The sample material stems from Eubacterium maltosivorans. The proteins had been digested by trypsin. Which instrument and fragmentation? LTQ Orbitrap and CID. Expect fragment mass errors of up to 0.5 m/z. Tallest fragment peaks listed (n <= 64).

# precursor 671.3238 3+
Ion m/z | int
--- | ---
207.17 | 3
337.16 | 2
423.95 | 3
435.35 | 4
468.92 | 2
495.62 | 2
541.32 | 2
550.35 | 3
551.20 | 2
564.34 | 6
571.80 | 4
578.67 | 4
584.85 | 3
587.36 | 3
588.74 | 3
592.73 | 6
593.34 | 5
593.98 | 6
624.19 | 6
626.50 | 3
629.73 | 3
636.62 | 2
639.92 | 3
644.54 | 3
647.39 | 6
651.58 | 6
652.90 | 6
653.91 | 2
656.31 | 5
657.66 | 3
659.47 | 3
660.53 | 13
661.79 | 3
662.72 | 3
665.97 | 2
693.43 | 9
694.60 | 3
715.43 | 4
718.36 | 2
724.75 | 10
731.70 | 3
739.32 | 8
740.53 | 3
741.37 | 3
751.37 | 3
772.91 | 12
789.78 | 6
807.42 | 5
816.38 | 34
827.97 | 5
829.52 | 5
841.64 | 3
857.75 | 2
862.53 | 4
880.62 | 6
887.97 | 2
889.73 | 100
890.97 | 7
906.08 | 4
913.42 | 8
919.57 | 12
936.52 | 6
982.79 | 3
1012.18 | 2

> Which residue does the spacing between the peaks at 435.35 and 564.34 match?
A gap of 128.99 fits glutamate (E), residue mass 129.04.

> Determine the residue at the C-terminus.
It is arginine (R).

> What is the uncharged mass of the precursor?
Evaluating 3 × (m/z − 1.00728) gives 2010.950 Da.

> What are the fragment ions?
y3 435.35 | y4 564.34 | y5 693.43 | y7 913.42 | y13(2+) 816.38 | y14(2+) 889.73 | b8 936.52 | b11(2+) 660.53 | b12(2+) 724.75 | b15(2+) 919.57 | a2 207.17 | y5 13C 694.60

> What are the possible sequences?
#1 SFFSDRPVYGYEEFIR - 0.99

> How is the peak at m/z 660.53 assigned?
At m/z 660.53 the ion is b11(2+), which denotes the first 11 residues (SFFSDRPVYGY), charge 2+.

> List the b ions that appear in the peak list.
b8, b11, b12 and b15.